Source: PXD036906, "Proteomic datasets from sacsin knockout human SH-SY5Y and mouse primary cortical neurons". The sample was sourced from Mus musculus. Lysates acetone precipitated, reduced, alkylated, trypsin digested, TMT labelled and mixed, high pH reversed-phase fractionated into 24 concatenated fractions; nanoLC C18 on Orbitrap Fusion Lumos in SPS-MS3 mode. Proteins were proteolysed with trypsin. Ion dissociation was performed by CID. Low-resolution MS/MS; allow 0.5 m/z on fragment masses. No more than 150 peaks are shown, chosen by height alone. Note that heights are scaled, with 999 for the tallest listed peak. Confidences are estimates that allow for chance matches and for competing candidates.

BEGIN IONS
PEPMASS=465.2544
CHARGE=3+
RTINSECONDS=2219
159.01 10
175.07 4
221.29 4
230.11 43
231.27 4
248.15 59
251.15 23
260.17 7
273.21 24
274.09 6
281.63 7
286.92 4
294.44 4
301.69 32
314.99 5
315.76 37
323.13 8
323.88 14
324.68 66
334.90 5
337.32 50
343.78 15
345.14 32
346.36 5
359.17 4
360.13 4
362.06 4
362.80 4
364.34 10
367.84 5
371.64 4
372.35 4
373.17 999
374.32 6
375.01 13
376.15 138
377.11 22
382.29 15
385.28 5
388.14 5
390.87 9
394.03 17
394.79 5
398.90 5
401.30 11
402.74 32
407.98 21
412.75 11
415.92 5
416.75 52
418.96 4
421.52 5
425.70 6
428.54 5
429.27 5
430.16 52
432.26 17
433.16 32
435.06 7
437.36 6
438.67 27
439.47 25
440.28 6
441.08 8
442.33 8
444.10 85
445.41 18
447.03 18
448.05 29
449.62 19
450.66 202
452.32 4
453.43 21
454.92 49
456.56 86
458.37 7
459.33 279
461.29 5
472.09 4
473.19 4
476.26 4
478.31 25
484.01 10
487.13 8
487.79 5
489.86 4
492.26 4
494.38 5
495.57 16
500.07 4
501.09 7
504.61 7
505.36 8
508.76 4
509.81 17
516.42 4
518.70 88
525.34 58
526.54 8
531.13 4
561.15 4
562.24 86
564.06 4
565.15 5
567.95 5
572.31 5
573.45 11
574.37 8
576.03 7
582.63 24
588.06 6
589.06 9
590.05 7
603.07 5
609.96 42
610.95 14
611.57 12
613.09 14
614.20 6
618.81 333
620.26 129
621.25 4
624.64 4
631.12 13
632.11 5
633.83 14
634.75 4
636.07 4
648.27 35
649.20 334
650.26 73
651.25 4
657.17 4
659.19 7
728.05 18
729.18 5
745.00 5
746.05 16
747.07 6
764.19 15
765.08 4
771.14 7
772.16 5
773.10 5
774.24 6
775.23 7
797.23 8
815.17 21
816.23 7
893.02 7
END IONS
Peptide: (tmt)-DREDSWK(tmt)
Confidence: secure
Modified residues: a TMT 6/10/11-plex tag on the N-terminus and a TMT 6/10/11-plex tag on K7
Formula: C55[13C]8H98N14[15N]2O19
Calculated monoisotopic mass: 1392.7403 Da
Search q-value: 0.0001
Protein: Trinucleotide repeat-containing gene 6B protein (Tnrc6b, Q8BKI2)
Assigned peaks:
ion	m/z
y1	376.15
y2	562.24
y3	649.20
y6 2+	525.34
b1	345.14
b2 2+	251.15
b3 2+	315.76
b4 2+	373.17
b5 2+	416.75
prec-H2O 3+	459.33
y1 iso1	377.11
y3 iso1	650.26